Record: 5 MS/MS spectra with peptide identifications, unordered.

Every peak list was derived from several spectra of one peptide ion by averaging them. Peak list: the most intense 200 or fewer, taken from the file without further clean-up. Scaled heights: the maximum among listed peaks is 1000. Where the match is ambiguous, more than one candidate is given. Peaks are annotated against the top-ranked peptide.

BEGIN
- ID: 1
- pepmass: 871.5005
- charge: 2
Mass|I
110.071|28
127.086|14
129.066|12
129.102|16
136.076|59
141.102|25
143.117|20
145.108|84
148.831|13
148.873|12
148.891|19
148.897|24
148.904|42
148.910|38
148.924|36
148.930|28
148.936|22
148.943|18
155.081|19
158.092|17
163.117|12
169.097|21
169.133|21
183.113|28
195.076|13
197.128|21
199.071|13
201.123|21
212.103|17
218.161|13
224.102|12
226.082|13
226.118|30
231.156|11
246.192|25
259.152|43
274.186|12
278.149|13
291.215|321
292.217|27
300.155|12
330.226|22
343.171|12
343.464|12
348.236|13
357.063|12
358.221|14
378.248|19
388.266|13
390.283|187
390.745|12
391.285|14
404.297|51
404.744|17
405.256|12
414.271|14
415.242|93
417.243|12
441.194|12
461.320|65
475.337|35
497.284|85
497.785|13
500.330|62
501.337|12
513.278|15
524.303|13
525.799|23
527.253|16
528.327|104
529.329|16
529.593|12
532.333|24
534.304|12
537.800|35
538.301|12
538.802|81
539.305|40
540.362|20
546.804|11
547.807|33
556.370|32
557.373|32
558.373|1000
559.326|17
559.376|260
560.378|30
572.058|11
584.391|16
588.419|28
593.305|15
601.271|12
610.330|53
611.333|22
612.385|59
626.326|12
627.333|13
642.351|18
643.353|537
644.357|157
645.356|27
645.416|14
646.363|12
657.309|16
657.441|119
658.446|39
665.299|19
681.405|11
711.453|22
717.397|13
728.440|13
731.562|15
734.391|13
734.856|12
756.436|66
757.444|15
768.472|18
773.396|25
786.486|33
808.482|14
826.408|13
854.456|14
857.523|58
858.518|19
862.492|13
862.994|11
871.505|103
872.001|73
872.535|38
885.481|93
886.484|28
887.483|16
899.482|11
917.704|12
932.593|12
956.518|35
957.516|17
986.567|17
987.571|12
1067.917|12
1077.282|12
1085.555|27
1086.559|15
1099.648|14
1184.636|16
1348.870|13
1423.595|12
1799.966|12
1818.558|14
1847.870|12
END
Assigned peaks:
y1 +K[+144.1021] 291.215
y2 +V 390.283
y3 +A 461.320
y4 +P 558.373
y5 +V 657.441
y6 +E 786.486
y7 +A 857.523
y8 +E 986.567
y9 +I 1099.648
b1 +[+144.1021]-N 259.152
b2 +V 358.221
b3 +G 415.242
b4 +L 528.327
b5 +D 643.353
b6 +I 756.436
b7 +E 885.481
b8 +A 956.518
b9 +E 1085.555
b10 +V 1184.636
y1-NH3 274.186
y4-H2O 540.362
y6-H2O 768.472
b5-NH3 626.326
a1 231.156
a2 330.226
a4 500.330
a6 728.440
prec-H2O++ 862.492
prec++ 871.505
internal PA-CO 141.102
internal PA 169.097
internal VP-CO 169.133
internal VP 197.128
internal AEV 300.155
intact tag 145.108
y1 M+1 292.217
y2 M+1 391.285
a4 M+1 501.337
b4 M+1 529.329
y4 M+1 559.376
y4 M+2 560.378
b5 M+1 644.357
b5 M+2 645.356
b5 M+3 646.363
y5 M+1 658.446
b6 M+1 757.444
y7 M+1 858.518
prec-H2O++ M+1 862.994
prec++ M+1 872.001
b7 M+1 886.484
b7 M+2 887.483
b8 M+1 957.516
y8 M+1 987.571
b9 M+1 1086.559
Candidate: [+144.1021]-NVGLDIEAEVPAVK[+144.1021]
Match confidence: 99%
Modifications: an iTRAQ 4-plex tag on the N-terminus and an iTRAQ 4-plex tag on K14

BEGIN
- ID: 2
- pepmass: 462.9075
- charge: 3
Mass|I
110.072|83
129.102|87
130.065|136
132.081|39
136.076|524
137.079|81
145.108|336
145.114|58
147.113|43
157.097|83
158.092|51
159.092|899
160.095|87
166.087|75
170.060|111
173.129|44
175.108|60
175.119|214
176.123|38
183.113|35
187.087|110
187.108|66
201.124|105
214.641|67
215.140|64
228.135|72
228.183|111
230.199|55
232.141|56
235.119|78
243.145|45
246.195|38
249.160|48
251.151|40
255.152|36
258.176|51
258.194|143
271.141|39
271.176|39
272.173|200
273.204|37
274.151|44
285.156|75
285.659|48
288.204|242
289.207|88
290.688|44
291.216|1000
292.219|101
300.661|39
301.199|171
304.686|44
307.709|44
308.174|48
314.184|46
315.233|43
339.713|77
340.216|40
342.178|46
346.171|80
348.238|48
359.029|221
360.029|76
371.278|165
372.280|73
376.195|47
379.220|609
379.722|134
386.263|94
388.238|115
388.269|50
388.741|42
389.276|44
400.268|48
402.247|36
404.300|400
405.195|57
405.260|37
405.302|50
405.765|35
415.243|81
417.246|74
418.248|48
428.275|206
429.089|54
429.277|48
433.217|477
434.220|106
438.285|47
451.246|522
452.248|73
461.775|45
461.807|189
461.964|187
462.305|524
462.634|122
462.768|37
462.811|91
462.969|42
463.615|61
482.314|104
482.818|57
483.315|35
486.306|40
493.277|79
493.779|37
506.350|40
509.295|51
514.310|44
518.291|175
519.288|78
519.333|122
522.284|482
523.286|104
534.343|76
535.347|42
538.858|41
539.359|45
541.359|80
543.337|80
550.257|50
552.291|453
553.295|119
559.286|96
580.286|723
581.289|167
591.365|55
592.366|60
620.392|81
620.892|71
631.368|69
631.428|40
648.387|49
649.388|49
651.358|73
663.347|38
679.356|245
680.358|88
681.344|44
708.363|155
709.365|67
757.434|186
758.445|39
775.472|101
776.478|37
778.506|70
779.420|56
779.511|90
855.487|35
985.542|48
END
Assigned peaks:
y1 +K[+144.1021] 291.216
y2 +C[+57.0215] 451.246
y3 +A 522.284
y4 +W 708.363
b1 +[+144.1021]-S 232.141
b3 +SG 376.195
b4 +G 433.217
b5 +F 580.286
b6 +V 679.356
y1-H2O 273.204
y4-NH3++ 346.171
a5 552.291
a6 651.358
imm W 159.092
intact tag 145.108
imm W M+1 160.095
y1 M+1 292.219
b4 M+1 434.220
y2 M+1 452.248
y3 M+1 523.286
a5 M+1 553.295
b5 M+1 581.289
b6 M+1 680.358
y4 M+1 709.365
Candidate: [+144.1021]-SSGGFVWAC[+57.0215]K[+144.1021]
Match confidence: 99%
Modifications: an iTRAQ 4-plex tag on the N-terminus, carbamidomethylation on C9 and an iTRAQ 4-plex tag on K10

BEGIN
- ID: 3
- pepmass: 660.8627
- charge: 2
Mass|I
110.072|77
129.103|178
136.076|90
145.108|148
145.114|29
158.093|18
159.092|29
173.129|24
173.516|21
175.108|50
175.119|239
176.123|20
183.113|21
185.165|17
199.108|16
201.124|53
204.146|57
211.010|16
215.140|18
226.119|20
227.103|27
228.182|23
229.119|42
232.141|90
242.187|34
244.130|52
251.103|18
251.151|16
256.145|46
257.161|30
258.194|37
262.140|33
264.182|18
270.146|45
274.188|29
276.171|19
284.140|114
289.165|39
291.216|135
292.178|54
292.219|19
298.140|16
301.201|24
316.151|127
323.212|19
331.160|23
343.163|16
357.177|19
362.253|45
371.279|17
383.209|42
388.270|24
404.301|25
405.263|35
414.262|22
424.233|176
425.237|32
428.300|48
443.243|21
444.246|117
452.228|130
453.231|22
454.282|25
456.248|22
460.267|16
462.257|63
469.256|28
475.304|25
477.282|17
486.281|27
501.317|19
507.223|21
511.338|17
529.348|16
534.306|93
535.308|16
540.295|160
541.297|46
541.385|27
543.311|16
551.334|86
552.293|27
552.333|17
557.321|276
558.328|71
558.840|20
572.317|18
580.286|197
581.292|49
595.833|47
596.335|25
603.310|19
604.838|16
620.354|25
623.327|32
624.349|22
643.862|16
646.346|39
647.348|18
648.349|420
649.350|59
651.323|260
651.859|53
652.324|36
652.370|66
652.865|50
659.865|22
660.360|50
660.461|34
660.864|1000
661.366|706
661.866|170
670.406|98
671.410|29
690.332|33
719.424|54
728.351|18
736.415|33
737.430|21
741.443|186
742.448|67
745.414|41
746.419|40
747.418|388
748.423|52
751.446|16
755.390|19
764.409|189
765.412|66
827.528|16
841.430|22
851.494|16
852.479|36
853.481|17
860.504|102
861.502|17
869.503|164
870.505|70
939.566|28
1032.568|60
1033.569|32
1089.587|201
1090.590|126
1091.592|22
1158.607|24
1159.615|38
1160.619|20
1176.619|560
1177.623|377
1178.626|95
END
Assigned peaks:
y1 +R 175.119
y2 +V 274.188
y3 +W 460.267
y4 +P 557.321
y5 +L 670.406
y6 +A 741.443
y7 +Q 869.503
y8 +Y 1032.568
y9 +G 1089.587
b1 +[+144.1021]-S 232.141
b2 +G 289.165
b3 +Y 452.228
b4 +Q 580.286
b5 +A 651.323
b6 +L 764.409
y1-NH3 158.093
y2-NH3 257.161
y3-NH3 443.243
y4-NH3 540.295
y7-NH3 852.479
a1 204.146
a3 424.233
a4 552.293
a5 623.327
a6 736.415
prec-H2O++ 651.859
prec++ 660.864
internal PWV 383.209
imm Y 136.076
imm W 159.092
intact tag 145.108
y1 M+1 176.123
a3 M+1 425.237
b3 M+1 453.231
y4-NH3 M+1 541.297
y4 M+1 558.328
b4 M+1 581.292
b5 M+1 652.324
prec-H2O++ M+1 652.370
prec-H2O++ M+2 652.865
prec++ M+1 661.366
prec++ M+2 661.866
y5 M+1 671.410
a6 M+1 737.430
y6 M+1 742.448
b6 M+1 765.412
y7-NH3 M+1 853.481
y7 M+1 870.505
y8 M+1 1033.569
y9 M+1 1090.590
y9 M+2 1091.592
Candidate: [+144.1021]-SGYQALPWVR
Match confidence: 99%
Modifications: an iTRAQ 4-plex tag on the N-terminus

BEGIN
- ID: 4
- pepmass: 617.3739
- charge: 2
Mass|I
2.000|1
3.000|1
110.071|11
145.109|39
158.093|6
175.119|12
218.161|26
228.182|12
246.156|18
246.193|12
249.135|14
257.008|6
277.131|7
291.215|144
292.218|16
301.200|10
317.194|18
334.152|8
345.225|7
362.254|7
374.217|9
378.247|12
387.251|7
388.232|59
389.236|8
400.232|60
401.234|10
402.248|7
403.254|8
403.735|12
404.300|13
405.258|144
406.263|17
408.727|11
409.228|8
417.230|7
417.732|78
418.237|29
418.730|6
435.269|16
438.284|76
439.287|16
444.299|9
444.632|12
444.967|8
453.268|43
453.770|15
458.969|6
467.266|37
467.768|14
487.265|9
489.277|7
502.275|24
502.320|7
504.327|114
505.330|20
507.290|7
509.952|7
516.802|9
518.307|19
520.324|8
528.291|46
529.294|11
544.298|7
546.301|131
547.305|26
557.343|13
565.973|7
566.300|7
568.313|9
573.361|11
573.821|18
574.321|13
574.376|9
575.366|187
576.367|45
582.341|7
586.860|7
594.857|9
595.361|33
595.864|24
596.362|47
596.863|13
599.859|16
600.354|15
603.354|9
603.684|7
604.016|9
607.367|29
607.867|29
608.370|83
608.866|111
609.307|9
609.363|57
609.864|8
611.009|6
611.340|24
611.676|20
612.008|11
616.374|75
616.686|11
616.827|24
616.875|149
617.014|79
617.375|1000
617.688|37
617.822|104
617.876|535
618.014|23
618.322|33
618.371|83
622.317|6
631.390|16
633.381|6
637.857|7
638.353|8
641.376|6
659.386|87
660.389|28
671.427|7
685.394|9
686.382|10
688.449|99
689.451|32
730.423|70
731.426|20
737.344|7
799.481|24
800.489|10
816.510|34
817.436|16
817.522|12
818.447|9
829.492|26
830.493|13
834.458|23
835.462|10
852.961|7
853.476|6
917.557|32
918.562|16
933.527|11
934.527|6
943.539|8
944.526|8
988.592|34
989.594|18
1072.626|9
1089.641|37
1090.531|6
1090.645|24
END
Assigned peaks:
y1 +K[+144.1021] 291.215
y2 +N 405.258
y3 +V 504.327
y4 +A 575.366
y5 +L 688.449
y6 +Q 816.510
y7 +T 917.557
y8 +A 988.592
b1 +[+144.1021]-T 246.156
b2 +A 317.194
b4 +TQ 546.301
b5 +L 659.386
b6 +A 730.423
b7 +V 829.492
b8 +N 943.539
y2-H2O 387.251
y2-NH3 388.232
y5-NH3 671.427
y6-NH3 799.481
b3-H2O 400.232
b4-H2O 528.291
b5-H2O 641.376
a1 218.161
a4 518.307
a5 631.390
prec-H2O++ 608.370
prec-NH3++ 608.866
prec++ 617.375
intact tag 145.109
y1 M+1 292.218
y2-NH3 M+1 389.236
b3-H2O M+1 401.234
y2 M+1 406.263
y3 M+1 505.330
b4-H2O M+1 529.294
b4 M+1 547.305
y4 M+1 576.367
prec-NH3++ M+1 609.363
prec-NH3++ M+2 609.864
prec++ M+1 617.876
prec++ M+2 618.371
b5 M+1 660.389
y5 M+1 689.451
b6 M+1 731.426
y6-NH3 M+1 800.489
y6 M+1 817.522
b7 M+1 830.493
y7 M+1 918.562
b8 M+1 944.526
y8 M+1 989.594
Candidate: [+144.1021]-TATQLAVNK[+144.1021]
Match confidence: 99%
Modifications: an iTRAQ 4-plex tag on the N-terminus and an iTRAQ 4-plex tag on K9

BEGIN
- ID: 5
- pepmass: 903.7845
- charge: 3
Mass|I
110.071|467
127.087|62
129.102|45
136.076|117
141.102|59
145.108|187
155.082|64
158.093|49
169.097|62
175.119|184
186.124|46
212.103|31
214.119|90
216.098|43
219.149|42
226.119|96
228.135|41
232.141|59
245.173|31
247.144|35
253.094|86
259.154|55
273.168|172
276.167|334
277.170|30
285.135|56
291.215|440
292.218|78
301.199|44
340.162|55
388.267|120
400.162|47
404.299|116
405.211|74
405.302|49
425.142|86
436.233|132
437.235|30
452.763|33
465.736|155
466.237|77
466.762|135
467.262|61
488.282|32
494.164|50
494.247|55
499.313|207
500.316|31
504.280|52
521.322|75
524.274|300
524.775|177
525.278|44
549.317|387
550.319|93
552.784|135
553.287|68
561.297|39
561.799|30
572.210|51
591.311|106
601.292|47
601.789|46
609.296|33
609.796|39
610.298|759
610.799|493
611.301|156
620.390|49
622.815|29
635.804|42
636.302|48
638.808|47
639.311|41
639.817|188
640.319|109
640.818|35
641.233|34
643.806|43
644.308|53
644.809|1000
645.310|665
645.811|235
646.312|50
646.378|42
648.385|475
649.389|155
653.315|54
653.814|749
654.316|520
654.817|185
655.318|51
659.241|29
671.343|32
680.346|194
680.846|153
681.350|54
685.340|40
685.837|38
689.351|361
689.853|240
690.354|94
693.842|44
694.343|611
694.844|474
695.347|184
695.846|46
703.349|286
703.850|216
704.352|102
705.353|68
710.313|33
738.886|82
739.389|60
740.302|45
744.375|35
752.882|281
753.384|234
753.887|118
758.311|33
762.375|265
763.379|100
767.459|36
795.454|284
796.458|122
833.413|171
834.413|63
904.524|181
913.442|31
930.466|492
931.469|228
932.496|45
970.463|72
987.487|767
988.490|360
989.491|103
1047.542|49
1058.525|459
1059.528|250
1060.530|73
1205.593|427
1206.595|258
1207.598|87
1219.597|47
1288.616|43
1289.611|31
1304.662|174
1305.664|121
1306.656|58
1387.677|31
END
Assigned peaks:
y1 +R 175.119
y2 +T 276.167
y3 +E 405.211
y4 +V 504.280
y5 +S 591.311
y7 +GN 762.375
y8 +A 833.413
y9 +P 930.466
y9++ 465.736
y10 +G 987.487
y10++ 494.247
y11 +A 1058.525
y12 +F 1205.593
y13 +V 1304.662
b1 +[+144.1021]-Q 273.168
b2 +Y 436.233
b3 +L 549.317
b4 +V 648.385
b5 +F 795.454
b6++ +H 466.762
b7 +D 1047.542
b7++ 524.274
b8++ +G 552.784
b9 +D 1219.597
b9++ 610.298
b10++ +S 653.814
b11++ +V 703.349
b12++ +V 752.882
y1-NH3 158.093
y9-NH3 913.442
y10-NH3 970.463
b9-H2O++ 601.292
b10-H2O 1288.616
b10-H2O++ 644.809
b11-H2O 1387.677
b11-H2O++ 694.343
a1 245.173
a3 521.322
a4 620.390
a5 767.459
internal GP-CO 127.087
internal PA-CO 141.102
internal GP 155.082
internal PA 169.097
internal VF-CO 219.149
internal AGP 226.119
internal VF 247.144
internal HD 253.094
internal FH 285.135
internal PAGN 340.162
internal FHD 400.162
internal HDGD 425.142
imm H 110.071
imm Y 136.076
intact tag 145.108
y2 M+1 277.170
b2 M+1 437.235
y9++ M+1 466.237
b6++ M+1 467.262
b7++ M+1 524.775
b7++ M+2 525.278
b3 M+1 550.319
b8++ M+1 553.287
b9-H2O++ M+1 601.789
b9++ M+1 610.799
b9++ M+2 611.301
b10-H2O++ M+1 645.310
b10-H2O++ M+2 645.811
b10-H2O++ M+3 646.312
b4 M+1 649.389
b10++ M+1 654.316
b10++ M+2 654.817
b10++ M+3 655.318
b11-H2O++ M+1 694.844
b11-H2O++ M+2 695.347
b11-H2O++ M+3 695.846
b11++ M+1 703.850
b11++ M+2 704.352
b12++ M+1 753.384
b12++ M+2 753.887
y7 M+1 763.379
b5 M+1 796.458
y8 M+1 834.413
y9 M+1 931.469
y10 M+1 988.490
y10 M+2 989.491
y11 M+1 1059.528
y11 M+2 1060.530
y12 M+1 1206.595
y12 M+2 1207.598
b10-H2O M+1 1289.611
y13 M+1 1305.664
y13 M+2 1306.656
Candidate: [+144.1021]-QYLVFHDGDSVVFAGPAGNSVETR
Match confidence: 99%
Modifications: an iTRAQ 4-plex tag on the N-terminus

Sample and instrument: Biological source: Plasmodium falciparum. Fragmentation was done with HCD.